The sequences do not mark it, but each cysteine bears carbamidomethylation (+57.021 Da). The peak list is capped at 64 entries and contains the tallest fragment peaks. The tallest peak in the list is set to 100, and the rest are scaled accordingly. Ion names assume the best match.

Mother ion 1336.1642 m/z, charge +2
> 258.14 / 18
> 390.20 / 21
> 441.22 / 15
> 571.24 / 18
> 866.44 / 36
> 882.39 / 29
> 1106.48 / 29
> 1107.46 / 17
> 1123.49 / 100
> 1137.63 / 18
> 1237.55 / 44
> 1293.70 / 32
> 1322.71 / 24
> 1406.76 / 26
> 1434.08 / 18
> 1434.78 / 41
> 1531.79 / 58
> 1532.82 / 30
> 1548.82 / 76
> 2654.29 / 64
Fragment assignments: y2-H2O = 258.14 | y3 = 390.20 | b8 = 866.44 | y8 = 882.39 | y11-NH3 = 1106.48 | y11 = 1123.49 | y12 = 1237.55 | b13 = 1434.78 | b14-NH3 = 1531.79 | b14 = 1548.82
Best match: QRPGQGLEWIGVINPGSGGTNYNEK
Probability correct: 60%
Observed mass: 2670.314 Da

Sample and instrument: Species of origin: Mus musculus. Recorded for this sample: strain: C57BL/6J; material: testis; time: 8 weeks of age; extract: calmodulin immunoprecipitation eluate. Proteins were subjected to digestion with trypsin. Data acquired on Q Exactive HF. Charge deconvolution was applied to those fragments whose charge was readable.